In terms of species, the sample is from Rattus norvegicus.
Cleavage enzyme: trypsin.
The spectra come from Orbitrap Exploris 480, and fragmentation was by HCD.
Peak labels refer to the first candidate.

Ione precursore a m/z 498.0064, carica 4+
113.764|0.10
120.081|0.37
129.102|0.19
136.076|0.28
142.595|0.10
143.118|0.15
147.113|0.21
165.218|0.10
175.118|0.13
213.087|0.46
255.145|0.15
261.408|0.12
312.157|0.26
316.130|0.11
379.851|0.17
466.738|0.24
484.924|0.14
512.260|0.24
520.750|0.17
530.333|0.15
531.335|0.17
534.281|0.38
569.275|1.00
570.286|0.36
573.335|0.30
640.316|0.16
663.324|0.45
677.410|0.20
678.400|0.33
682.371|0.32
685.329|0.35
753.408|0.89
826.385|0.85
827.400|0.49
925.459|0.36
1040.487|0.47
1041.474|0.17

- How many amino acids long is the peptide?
  18 amino acid residues.

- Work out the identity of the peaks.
  120.081 is imm. F | 136.076 is imm. Y | 175.118 is y1 | 213.087 is internal-PD | 312.157 is internal-VPD | 379.851 is y9^3+ | 512.260 is b5 | 520.750 is y8^2+ | 534.281 is y4 | 569.275 is b6 | 663.324 is y5 | 682.371 is b7 | 753.408 is b8 | 826.385 is y6 | 925.459 is y7 | 1040.487 is y8

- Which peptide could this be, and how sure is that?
  GFGHIGIAVPDVYEAC[+57.0215]KR (99%)

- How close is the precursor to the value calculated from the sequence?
  m/z calculated: 498.0057. Resulting error: +1.3 ppm.

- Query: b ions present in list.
  b5, b6, b7 and b8.

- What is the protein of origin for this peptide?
  Lactoylglutathione lyase (Glo1, Q6P7Q4), residues 124 to 141.

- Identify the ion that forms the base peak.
  m/z 569.275: b6, the first 6 residues (GFGHIG), charge 1+.